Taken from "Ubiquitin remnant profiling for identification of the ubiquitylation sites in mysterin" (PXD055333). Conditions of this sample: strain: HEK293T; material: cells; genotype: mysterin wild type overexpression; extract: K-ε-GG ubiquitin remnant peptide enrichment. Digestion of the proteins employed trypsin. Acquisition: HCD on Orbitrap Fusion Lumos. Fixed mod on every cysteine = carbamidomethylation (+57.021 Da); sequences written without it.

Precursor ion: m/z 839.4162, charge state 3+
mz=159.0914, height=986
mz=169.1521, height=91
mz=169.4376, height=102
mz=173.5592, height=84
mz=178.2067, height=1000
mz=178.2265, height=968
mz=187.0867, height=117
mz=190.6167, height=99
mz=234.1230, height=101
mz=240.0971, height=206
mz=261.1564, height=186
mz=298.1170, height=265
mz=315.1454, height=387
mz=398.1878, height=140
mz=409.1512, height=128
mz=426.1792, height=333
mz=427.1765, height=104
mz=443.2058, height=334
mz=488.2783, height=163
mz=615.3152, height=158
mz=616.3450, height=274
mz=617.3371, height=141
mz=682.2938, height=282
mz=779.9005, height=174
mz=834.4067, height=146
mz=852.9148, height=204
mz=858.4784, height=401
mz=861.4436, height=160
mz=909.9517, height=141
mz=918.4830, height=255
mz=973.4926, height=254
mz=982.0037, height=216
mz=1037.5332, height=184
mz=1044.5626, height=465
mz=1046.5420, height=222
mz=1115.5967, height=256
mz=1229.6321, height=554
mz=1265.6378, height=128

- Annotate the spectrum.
  imm. W 159.0914, b2+ 240.0971, y2+ 261.1564, QW internal 315.1454, a3+ 398.1878, b3-NH3+ 409.1512, b3+ 426.1792, QWQ internal 443.2058, y4+ 488.2783, y9++ 615.3152, y5+ 616.3450, b5+ 682.2938, y12++ 779.9005, y13-NH3++ 852.9148, y6+ 858.4784, y13++ 861.4436, y15-NH3++ 973.4926, y15++ 982.0037, y16-NH3++ 1037.5332, y7+ 1044.5626, y8+ 1115.5967, y9+ 1229.6321

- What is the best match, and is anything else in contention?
  (pyro)-QQWQQLYDTLNAWK(gg)QNLNK
Match confidence: 99%

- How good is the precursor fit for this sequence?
  Calc. m/z 839.4154, error +0.9 ppm.

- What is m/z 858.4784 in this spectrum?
  It is y6+ at m/z 858.4784: the last 6 residues (KQNLNK), charge 1+.

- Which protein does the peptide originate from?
  Eukaryotic translation initiation factor 3 subunit M (EIF3M, Q7L2H7), residues 345 to 363.